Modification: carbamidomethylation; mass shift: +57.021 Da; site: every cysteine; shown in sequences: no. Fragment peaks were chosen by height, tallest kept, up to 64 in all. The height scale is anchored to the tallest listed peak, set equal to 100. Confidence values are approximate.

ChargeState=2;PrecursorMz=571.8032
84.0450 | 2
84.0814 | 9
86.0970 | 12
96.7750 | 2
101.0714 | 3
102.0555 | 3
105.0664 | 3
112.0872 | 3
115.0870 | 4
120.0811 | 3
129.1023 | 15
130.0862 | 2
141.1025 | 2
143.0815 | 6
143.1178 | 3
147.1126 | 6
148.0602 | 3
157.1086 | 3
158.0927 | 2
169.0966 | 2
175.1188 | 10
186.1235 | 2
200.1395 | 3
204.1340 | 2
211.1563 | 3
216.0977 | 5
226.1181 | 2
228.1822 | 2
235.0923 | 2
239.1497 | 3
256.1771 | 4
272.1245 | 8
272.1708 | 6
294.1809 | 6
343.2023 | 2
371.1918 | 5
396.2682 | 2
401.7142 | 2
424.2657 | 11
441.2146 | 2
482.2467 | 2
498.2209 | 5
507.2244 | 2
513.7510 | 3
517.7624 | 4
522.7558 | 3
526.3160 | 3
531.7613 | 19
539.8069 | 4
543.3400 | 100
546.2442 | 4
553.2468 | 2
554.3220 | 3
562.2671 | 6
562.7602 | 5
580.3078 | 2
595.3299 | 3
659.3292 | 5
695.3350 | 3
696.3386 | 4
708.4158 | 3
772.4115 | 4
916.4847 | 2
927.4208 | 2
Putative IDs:
1) AAEVILHSM[Oxidation]R: near certain, 99%
Modifications: oxidation on M9; Formula: C48H83N15O15S; Intensity explained: 22%; Bonds covered: 6 of 9; Measured neutral mass: 1141.592 Da; Order not shown by the fragments: H7-M9
Fragment annotation: 86.0970 imm. L/I; 175.1188 y1; 272.1245 b3; 143.0815 b2; 371.1918 b4; 659.3292 y5; 546.2442 y4; 772.4115 y6; 539.8069 parent-CH4SO++; 115.0870 a2; 595.3299 y5-CH4SO; 112.0872 imm. R-NH3; 708.4158 y6-CH4SO; 157.1086 y1-H2O; 102.0555 imm. E; 84.0450 imm. E-H2O; 482.2467 y4-CH4SO; 158.0927 y1-NH3

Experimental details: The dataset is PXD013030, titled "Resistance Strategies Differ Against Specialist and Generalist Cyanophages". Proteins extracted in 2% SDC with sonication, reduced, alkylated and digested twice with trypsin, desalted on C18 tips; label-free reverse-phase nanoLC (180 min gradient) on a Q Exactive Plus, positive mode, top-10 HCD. The sample: organism: Synechococcus; treatment: cyanophage infection. Proteolytic enzyme: trypsin. Which fragmentation method? HCD.